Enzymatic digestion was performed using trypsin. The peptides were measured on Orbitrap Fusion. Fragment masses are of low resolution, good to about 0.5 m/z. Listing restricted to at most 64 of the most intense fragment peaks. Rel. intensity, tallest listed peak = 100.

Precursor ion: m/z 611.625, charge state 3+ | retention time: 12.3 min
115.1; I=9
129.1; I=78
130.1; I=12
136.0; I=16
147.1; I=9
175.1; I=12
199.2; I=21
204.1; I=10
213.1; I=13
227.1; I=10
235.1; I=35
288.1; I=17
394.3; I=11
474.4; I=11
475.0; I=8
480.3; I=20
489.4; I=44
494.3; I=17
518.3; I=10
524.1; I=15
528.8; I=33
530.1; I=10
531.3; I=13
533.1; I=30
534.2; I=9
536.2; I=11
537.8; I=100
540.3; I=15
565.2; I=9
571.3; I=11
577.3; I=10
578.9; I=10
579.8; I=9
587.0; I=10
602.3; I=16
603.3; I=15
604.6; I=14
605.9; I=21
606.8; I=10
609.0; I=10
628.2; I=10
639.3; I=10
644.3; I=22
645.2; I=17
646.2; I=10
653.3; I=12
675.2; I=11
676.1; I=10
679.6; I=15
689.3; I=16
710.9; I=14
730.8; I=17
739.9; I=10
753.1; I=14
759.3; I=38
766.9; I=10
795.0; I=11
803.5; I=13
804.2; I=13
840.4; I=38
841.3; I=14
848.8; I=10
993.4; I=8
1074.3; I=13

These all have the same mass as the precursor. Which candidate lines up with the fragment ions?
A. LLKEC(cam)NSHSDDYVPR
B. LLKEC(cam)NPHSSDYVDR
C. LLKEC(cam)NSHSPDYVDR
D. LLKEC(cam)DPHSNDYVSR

D: LLKEC(cam)DPHSNDYVSR.

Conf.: 0.99
Ion assignments: y1 (175.1); y4 (524.1); y5 (639.3); y7 (840.4); y8(2+) (489.4); y9 (1074.3); y9(2+) (537.8); y11(2+) (675.2); y12(2+) (739.9); y13(2+) (804.2); b2 (227.1); b5 (644.3); b6 (759.3); b8 (993.4); y9-18(2+) (528.8); a2 (199.2); prec-18(3+) (605.9); immonium Y (136.0); y7 M+1 (841.3)